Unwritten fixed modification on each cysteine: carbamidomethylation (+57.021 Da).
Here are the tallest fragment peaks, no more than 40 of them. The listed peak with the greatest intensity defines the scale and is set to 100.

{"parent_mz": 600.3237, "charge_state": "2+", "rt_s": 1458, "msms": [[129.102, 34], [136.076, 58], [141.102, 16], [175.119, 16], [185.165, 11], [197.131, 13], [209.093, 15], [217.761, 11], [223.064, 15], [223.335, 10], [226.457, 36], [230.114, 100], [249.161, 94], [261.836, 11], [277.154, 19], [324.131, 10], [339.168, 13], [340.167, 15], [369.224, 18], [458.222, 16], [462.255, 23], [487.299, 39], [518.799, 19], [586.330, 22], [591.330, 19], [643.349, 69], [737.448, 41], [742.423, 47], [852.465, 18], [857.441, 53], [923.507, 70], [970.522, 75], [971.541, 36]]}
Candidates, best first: {"TQLDVGPVTNR": "99%"}
Modified residues: none; Monoisotopic mass: 1198.6306 Da; Error: +1.9 ppm; Bonds covered: 6 of 10; Residues whose order the peaks leave open: T1-Q2, P7-N10
Ion assignments:
* 230.11 = b2
* 970.52 = y9
* 643.35 = y6
* 857.44 = y8
* 742.42 = y7
* 586.33 = y5
* 458.22 = b4
* 175.12 = y1

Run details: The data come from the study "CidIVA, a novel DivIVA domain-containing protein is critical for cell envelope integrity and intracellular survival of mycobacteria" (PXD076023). Experimental condition: organism: Mycobacterium smegmatis; material: cell lysate immunoprecipitate; treatment: anti-FLAG pull-down; time: 12 h growth. Protease used: trypsin. The instrument in this experiment was orbitrap; ions were fragmented by HCD.